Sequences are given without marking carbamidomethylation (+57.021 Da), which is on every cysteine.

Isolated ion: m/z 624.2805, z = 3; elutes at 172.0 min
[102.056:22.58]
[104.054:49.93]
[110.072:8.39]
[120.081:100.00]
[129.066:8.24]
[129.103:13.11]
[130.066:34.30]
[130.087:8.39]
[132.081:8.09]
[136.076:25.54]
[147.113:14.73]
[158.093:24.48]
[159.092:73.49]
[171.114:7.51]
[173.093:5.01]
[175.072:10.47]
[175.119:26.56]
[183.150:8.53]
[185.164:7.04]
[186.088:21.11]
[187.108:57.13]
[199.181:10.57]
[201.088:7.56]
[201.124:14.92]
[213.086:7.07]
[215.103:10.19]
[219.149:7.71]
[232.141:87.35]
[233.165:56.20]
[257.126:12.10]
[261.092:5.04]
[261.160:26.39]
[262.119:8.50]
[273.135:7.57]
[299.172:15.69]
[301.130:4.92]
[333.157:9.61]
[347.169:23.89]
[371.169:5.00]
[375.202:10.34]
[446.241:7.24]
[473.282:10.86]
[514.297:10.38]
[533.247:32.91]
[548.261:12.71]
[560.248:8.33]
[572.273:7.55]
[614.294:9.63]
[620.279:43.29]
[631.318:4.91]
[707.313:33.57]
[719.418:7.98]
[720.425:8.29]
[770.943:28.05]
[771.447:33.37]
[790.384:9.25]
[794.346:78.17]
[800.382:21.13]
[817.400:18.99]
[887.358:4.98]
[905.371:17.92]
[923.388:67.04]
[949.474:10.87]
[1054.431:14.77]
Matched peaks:
y1 +R: 175.119
y2 +G: 232.141
y3 +D: 347.169
y4 +W: 533.247
y5 +S: 620.279
y6 +S: 707.313
y7 +S: 794.346
y8 +E: 923.388
y9 +M: 1054.431
b2 +LF: 261.160
b3 +N: 375.202
b4 +A: 446.241
b6 +AN: 631.318
b7 +W: 817.400
y1-NH3: 158.093
y8-H2O: 905.371
b6-NH3: 614.294
b7-NH3: 800.382
a2: 233.165
SS internal: 175.072
NA internal: 186.088
NAA internal: 257.126
ME internal: 261.092
FN internal: 262.119
NW-CO internal: 273.135
NW internal: 301.130
FNA internal: 333.157
NAAN internal: 371.169
E immonium: 102.056
M immonium: 104.054
F immonium: 120.081
W immonium: 159.092
Proposed peptides:
* LFNAANWMESSSWDGR (confidence 0.99)
Monoisotopic mass: 1869.8104 Da
Precursor mass error: +4.9 ppm
Matched intensity: 68%
Source protein: Hydroxymethylglutaryl-CoA synthase, mitochondrial (HMGCS2, P54868)
Location: 173-188
Observed mass: 1869.820 Da
Residues whose order the peaks leave open: L1-F2, A5-N6

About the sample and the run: Species of origin: Homo sapiens. Recorded for this sample: method: Q Exactive, LC-MS/MS. Fragmentation was done with HCD.